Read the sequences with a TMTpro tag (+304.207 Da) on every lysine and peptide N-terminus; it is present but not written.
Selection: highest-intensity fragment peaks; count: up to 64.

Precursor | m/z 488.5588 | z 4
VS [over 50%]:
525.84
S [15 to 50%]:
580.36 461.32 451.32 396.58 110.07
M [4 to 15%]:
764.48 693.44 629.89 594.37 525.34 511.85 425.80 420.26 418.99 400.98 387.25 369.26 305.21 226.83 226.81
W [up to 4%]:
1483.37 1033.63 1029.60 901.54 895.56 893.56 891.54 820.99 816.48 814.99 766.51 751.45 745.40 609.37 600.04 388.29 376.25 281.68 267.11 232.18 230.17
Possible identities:
  KLAEHALEK: firm, 99%
Modifications: only the fixed ones
Monoisotopic mass: 1950.2084 Da
Share of listed intensity explained: 75%
Cleavages seen: 8 of 8
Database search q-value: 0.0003
Stretches of unproven order: none
Ions assigned:
ion	m/z
y1+	451.32
y2+	580.36
y3+	693.44
y4+	764.48
y5+	901.54
b1++	369.26
b2++	425.80
b3++	461.32
b4++	525.84
b5++	594.37
b5+++	396.58
b6++	629.89
b6+++	420.26
y2-H2O++	281.68
internal EH	267.11
imm. H	110.07
whole tag	305.21

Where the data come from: Proteins were cut into peptides with trypsin. Instrument: Orbitrap Fusion Lumos.